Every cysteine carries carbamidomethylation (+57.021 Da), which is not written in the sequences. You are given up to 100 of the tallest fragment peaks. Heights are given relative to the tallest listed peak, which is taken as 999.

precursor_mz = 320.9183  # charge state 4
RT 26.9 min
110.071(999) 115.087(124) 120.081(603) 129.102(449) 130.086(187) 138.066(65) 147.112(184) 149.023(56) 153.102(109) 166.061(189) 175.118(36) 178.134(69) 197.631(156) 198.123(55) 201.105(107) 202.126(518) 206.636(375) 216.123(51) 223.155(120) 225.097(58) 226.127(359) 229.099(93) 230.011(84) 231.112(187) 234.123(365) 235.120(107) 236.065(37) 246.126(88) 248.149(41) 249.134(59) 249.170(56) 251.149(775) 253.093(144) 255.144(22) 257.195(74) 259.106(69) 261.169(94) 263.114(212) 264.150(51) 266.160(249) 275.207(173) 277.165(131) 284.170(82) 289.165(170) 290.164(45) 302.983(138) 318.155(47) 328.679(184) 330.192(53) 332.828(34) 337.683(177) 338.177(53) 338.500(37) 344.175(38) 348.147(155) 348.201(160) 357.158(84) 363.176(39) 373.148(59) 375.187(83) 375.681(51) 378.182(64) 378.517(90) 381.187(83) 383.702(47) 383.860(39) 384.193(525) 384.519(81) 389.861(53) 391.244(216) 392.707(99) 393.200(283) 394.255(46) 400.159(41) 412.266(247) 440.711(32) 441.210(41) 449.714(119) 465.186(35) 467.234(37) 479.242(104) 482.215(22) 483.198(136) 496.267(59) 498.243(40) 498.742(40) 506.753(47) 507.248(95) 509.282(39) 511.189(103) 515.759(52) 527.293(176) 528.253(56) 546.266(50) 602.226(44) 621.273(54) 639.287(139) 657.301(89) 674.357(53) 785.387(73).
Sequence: LHPMQFDHKK
Estimated probability: 99%
Molecular formula: C58H89N17O14S
Calculated mass: 1279.6496 Da
Error: -4.3 ppm
Explained intensity: 53%
Bonds covered: 9 of 9
Source protein: Mediator of RNA polymerase II transcription subunit 7 (MED7, O43513)
Residues: 67-76
Organism: Homo sapiens
Peak identities: 110.071 [imm. H], 120.081 [imm. F], 129.102 [y1-H2O], 130.086 [y1-NH3], 147.112 [y1], 198.123 [y3-NH3(2+)], 201.105 [int. PM-CO], 206.636 [y3(2+)], 223.155 [a2], 225.097 [int. DH-CO], 229.099 [int. PM], 235.120 [int. HP], 251.149 [b2], 253.093 [int. DH], 255.144 [y4-H2O(2+)], 257.195 [y2-H2O], 264.150 [y4(2+)], 266.160 [int. HK], 275.207 [y2], 328.679 [y5-H2O(2+)], 330.192 [b3-H2O], 337.683 [y5(2+)], 344.175 [y8(3+)], 348.201 [b3], 357.158 [int. PMQ], 381.187 [int. DHK], 389.861 [y9(3+)], 392.707 [y6-H2O(2+)], 393.200 [y6-NH3(2+)], 394.255 [y3-H2O], 400.159 [int. FDH], 412.266 [y3], 467.234 [y7(2+)], 479.242 [b4], 506.753 [y8-H2O(2+)], 507.248 [y8-NH3(2+)], 509.282 [y4-H2O], 515.759 [y8(2+)], 527.293 [y4], 528.253 [int. FDHK], 674.357 [y5], 785.387 [y6-NH3]

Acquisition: Biological source: Homo sapiens. Protease for the digest: trypsin. Which fragmentation method? HCD.